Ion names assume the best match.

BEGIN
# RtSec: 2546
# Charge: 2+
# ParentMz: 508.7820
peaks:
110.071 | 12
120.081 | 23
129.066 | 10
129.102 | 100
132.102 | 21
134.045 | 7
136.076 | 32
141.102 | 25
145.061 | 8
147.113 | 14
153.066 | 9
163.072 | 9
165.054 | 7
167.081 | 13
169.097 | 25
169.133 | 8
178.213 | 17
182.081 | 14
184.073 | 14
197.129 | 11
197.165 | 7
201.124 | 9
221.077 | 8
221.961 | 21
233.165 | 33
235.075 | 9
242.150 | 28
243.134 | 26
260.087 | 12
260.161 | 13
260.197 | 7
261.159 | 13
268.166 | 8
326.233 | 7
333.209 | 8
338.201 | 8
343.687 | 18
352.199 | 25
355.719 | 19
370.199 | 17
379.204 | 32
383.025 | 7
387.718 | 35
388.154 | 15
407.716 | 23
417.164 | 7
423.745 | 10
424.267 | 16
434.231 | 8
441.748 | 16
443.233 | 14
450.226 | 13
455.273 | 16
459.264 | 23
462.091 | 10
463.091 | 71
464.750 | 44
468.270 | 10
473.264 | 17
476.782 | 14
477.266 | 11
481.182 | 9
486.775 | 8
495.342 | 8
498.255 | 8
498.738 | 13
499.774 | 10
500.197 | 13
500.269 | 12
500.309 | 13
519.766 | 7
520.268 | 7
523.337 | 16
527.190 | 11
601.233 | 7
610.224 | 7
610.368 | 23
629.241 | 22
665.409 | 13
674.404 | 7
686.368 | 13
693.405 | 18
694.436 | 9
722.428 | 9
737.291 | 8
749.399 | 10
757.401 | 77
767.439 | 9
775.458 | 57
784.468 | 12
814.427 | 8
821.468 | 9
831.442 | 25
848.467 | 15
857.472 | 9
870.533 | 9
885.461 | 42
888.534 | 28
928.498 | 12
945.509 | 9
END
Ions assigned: {"y(1)": 132.102, "a(2)": 141.102, "b(2)": 169.097, "y(2)-H2O": 242.150, "y(2)-NH3": 243.134, "y(2)": 260.161, "b(3)": 268.166, "b(7)-H2O++": 370.199, "b(7)++": 379.204, "b(4)": 424.267, "b(8)-H2O++": 434.231, "b(8)++": 443.233, "y(8)-NH3++": 464.750, "y(8)++": 473.264, "parent-CH4SO++": 476.782, "a(5)": 495.342, "parent-H2O++": 499.774, "parent-NH3++": 500.269, "b(5)": 523.337, "b(6)": 610.368, "int(PVRVSM(+15.99))": 686.368, "b(7)-CH4SO": 693.405, "y(6)": 749.399, "b(7)": 757.401, "y(7)-CH4SO": 784.468, "b(8)-CH4SO": 821.468, "y(7)-NH3": 831.442, "y(7)": 848.467, "a(8)": 857.472, "b(8)": 885.461, "y(8)-NH3": 928.498}
Suggested sequence: APVRVSM(+15.99)QL
How sure: very high, 99%
PTMs: oxidation on M7 | Chemical formula: C43H77N13O13S | Monoisotopic mass: 1015.5485 Da | Cleavages seen: 8 of 8 | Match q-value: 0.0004 | From protein: Transcription factor p65 (RELA, Q04206) | Residues the ladder does not order: none

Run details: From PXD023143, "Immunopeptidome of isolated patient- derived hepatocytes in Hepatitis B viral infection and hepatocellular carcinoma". The sample originates from Homo sapiens. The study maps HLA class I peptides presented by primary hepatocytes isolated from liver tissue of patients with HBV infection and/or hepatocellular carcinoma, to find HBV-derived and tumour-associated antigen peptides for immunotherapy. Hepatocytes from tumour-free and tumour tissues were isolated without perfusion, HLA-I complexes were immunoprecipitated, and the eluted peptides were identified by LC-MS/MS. Recorded for this sample: extract: HLA-I bound peptides (immunoprecipitation). The experiment did not involve protease digestion of the sample. Note that the data were acquired on Orbitrap Fusion Lumos with HCD fragmentation.